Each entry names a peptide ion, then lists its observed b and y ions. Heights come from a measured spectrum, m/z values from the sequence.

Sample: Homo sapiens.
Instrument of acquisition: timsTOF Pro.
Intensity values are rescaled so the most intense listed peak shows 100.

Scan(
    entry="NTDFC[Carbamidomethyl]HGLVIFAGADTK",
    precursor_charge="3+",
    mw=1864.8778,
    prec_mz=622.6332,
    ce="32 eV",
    ions={363.187: (35, "y3"), 491.246: (20, "y5"), 562.283: (100, "y6"), 688.327: (74, "b12(2+)"), 694.853: (52, "y13(2+)"), 709.352: (42, "y7"), 822.436: (77, "y8"), 876.425: (60, "y16(2+)"), 945.388: (60, "b8"), 1034.588: (46, "y10"), 1044.457: (35, "b9"), 1091.609: (50, "y11")}
)

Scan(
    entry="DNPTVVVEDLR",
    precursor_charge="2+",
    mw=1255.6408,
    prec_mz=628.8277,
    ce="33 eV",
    ions={288.203: (90, "y2"), 428.178: (100, "b4"), 631.341: (79, "y5"), 725.383: (24, "b7"), 730.409: (66, "y6"), 829.478: (90, "y7"), 854.425: (36, "b8"), 930.525: (57, "y8"), 1027.578: (42, "y9")}
)

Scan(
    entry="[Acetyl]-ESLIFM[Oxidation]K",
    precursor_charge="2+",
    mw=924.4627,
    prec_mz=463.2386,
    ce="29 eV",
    ions={259.092: (92, "b2"), 294.148: (36, "y2"), 441.217: (61, "y3"), 554.301: (100, "y4"), 667.385: (77, "y5")}
)

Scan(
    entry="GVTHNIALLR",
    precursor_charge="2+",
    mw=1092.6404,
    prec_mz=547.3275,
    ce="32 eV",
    ions={288.203: (51, "y2"), 395.204: (67, "b4"), 401.287: (65, "y3"), 472.324: (53, "y4"), 509.247: (80, "b5"), 585.408: (100, "y5"), 622.331: (59, "b6"), 693.368: (35, "b7"), 699.451: (95, "y6"), 806.452: (39, "b8"), 836.510: (69, "y7"), 937.558: (47, "y8")}
)

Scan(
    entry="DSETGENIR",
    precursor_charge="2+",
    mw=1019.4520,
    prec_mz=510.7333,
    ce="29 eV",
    ions={203.066: (21, "b2"), 288.203: (22, "y2"), 402.246: (44, "y3"), 433.157: (14, "b4"), 531.289: (50, "y4"), 588.310: (100, "y5"), 689.358: (91, "y6"), 733.263: (15, "b7"), 818.400: (58, "y7"), 905.432: (14, "y8")}
)

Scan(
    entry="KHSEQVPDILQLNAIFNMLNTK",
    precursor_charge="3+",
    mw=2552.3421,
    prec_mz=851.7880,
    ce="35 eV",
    ions={248.160: (47, "y2"), 355.185: (32, "b6(2+)"), 362.203: (29, "y3"), 461.225: (25, "b8(2+)"), 475.287: (26, "y4"), 517.767: (44, "b9(2+)"), 574.309: (38, "b10(2+)"), 583.305: (42, "y10(2+)"), 606.328: (26, "y5"), 610.294: (21, "b5"), 638.338: (45, "b11(2+)"), 694.880: (20, "b12(2+)"), 703.877: (25, "y12(2+)"), 709.363: (70, "b6"), 720.371: (34, "y6"), 751.902: (38, "b13(2+)"), 760.419: (28, "y13(2+)"), 787.420: (100, "b14(2+)"), 806.416: (15, "b7"), 843.962: (57, "b15(2+)"), 867.439: (50, "y7"), 917.497: (50, "b16(2+)"), 921.442: (18, "b8"), 923.001: (20, "y16(2+)"), 974.518: (36, "b17(2+)"), 980.523: (56, "y8"), 1034.526: (11, "b9"), 1040.038: (18, "b18(2+)"), 1051.560: (21, "y9"), 1147.611: (24, "b10"), 1153.602: (24, "b20(2+)"), 1165.603: (61, "y10"), 1275.669: (40, "b11"), 1278.688: (35, "y11"), 1388.753: (3, "b12"), 1406.746: (9, "y12")}
)

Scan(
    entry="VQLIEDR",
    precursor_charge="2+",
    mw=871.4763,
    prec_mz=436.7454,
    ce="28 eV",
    ions={228.134: (26, "b2"), 290.146: (59, "y2"), 341.218: (16, "b3"), 419.188: (32, "y3"), 532.273: (44, "y4"), 645.357: (100, "y5"), 773.415: (35, "y6")}
)

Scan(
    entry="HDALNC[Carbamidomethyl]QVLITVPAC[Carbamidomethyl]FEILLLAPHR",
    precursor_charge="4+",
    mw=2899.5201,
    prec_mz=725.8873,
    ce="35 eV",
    ions={253.093: (88, "b2"), 551.257: (75, "b5"), 633.319: (100, "b11(2+)"), 706.436: (38, "y6"), 932.604: (32, "y8"), 938.415: (72, "b8"), 1208.715: (25, "y10")}
)